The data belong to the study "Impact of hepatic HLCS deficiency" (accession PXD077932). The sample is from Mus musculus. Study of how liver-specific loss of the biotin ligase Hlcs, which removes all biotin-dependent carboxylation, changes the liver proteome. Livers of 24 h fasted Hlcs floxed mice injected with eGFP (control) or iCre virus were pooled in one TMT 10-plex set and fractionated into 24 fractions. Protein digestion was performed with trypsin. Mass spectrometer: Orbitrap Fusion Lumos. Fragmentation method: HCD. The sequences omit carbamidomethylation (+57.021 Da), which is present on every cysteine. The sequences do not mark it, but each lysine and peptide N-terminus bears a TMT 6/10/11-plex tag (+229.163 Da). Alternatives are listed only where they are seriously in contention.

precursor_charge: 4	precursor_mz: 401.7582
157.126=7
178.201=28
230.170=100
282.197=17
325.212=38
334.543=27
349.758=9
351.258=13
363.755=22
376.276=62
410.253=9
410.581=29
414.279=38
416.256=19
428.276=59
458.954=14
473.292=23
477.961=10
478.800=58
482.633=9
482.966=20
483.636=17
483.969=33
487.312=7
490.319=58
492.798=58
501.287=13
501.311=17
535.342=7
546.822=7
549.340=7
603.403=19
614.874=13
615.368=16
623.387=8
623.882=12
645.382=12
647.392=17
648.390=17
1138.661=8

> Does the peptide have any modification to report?
No, none.

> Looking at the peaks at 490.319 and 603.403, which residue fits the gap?
Gap 113.084: leucine or isoleucine (L/I), residue mass 113.084.

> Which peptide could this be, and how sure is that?
KREELNK - 90%

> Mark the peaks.
whole tag 230.170
y1+ 376.276
b3-NH3++ 428.276
b4-NH3++ 492.798
y2+ 490.319
b4+++ 334.543
y2-NH3+ 473.292
b2-NH3++ 363.755
y3+ 603.403
b4++ 501.311
b6++ 614.874
b6+++ 410.253
precursor+++ 535.342
b5-NH3++ 549.340

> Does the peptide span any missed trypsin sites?
2 missed: after K1 and R2.

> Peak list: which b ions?
b4 and b6.